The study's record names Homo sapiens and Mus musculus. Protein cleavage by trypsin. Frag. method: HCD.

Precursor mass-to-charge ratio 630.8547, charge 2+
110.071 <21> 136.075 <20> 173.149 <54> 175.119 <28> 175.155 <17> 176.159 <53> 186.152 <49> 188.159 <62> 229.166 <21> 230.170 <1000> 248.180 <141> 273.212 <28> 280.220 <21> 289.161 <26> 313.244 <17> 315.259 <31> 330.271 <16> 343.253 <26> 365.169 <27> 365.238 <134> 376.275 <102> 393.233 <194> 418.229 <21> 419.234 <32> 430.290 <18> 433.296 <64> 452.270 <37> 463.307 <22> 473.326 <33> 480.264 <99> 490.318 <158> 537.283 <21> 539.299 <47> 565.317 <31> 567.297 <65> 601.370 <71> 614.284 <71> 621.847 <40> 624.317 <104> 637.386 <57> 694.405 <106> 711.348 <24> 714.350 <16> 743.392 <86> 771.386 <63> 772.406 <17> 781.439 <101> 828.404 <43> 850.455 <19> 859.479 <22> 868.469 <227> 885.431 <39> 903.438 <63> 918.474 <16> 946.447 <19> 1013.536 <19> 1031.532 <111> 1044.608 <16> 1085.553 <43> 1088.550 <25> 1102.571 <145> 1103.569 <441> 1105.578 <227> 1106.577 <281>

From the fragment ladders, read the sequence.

At charge 2+, a precursor m/z of 630.8547 gives a neutral mass of 1259.695 Da.

Reading the y ions from the C-terminus, with water plus a proton (19.018) as the start:
y1 376.275: +357.257 = K(+229.16)
y2 433.296: +57.021 = G
y3 490.318: +57.022 = G
y4 637.386: +147.068 = F
y5 694.405: +57.019 = G
y6 781.439: +87.034 = S
y7 868.469: +87.030 = S
From the last y ion to the intact peptide (MH+): 392.23 = Y with the terminal +229.16

b ladder, starting at 1.007 for a proton, read from the N-terminus:
b1 393.233: +392.226 = Y with the terminal +229.16
b2 480.264: +87.031 = S
b3 567.297: +87.033 = S
b4 624.317: +57.020 = G
b5 771.386: +147.069 = F
b6 828.404: +57.018 = G
b7 885.431: +57.027 = G
Subtract the last b ion from the whole peptide (MH+, less water): 357.26 = K(+229.16)

With a calculated mass of 1259.692 Da, [TMT6plex]-YSSGFGGK[TMT6plex] is the matched peptide.

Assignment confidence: 99%
Marked peaks: 136.075 imm. Y, 230.170 intact tag, 365.238 a1, 376.275 y1, 393.233 b1, 433.296 y2, 452.270 a2, 480.264 b2, 490.318 y3, 539.299 a3, 567.297 b3, 621.847 p-H2O 2+, 624.317 b4, 637.386 y4, 694.405 y5, 743.392 a5, 771.386 b5, 781.439 y6, 828.404 b6, 850.455 y7-H2O, 868.469 y7, 885.431 b7